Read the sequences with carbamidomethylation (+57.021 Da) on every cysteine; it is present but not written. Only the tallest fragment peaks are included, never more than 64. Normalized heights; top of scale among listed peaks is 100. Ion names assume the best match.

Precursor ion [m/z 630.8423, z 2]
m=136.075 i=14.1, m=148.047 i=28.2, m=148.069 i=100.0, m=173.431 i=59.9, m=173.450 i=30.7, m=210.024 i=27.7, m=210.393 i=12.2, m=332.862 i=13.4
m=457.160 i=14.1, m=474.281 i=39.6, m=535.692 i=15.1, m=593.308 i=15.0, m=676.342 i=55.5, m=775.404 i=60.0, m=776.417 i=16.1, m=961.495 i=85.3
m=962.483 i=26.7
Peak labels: 474.281 y(3) | 676.342 y(5) | 775.404 y(6) | 961.495 y(7)
ID: VSIWVSDWLR 90%
Molecular formula: C60H89N15O15
Matched intensity: 39%
Backbone bonds with an ion: 4 of 9
Source protein: WD repeat-containing protein 90 (Wdr90, Q6ZPG2)
Protein positions: 1727-1736
Protein's organism: Mus musculus
Observed mass: 1259.670 Da

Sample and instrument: Derived from Mus musculus. Sample details: material: testis lysate; treatment: SLX/SLXL1 antibody immunoprecipitation. The sample was digested using trypsin. Acquired with HCD fragmentation.